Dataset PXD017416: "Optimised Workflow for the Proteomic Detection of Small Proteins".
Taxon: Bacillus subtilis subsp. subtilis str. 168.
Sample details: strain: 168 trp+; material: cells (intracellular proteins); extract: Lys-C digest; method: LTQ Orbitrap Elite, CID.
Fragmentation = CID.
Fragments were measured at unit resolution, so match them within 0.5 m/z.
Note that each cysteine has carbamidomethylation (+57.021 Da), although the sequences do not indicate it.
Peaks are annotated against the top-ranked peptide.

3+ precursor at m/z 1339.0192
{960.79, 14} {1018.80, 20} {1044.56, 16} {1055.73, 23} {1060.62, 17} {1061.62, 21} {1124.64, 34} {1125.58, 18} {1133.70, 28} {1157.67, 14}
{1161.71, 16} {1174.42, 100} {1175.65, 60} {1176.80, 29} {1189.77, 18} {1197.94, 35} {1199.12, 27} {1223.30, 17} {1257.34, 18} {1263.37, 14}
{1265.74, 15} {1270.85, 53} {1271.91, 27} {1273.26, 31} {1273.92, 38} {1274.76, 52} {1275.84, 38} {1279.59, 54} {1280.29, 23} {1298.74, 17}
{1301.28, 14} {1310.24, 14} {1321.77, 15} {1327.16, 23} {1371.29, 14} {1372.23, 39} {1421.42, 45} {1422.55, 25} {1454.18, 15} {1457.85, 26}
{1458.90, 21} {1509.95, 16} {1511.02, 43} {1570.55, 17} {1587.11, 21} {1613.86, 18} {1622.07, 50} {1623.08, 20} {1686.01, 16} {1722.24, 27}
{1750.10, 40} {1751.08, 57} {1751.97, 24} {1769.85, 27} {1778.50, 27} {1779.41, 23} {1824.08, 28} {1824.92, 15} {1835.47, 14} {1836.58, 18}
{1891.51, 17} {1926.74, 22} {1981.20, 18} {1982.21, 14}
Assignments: none made
Ranked matches: no peptide assigned
Observed mass: 4014.036 Da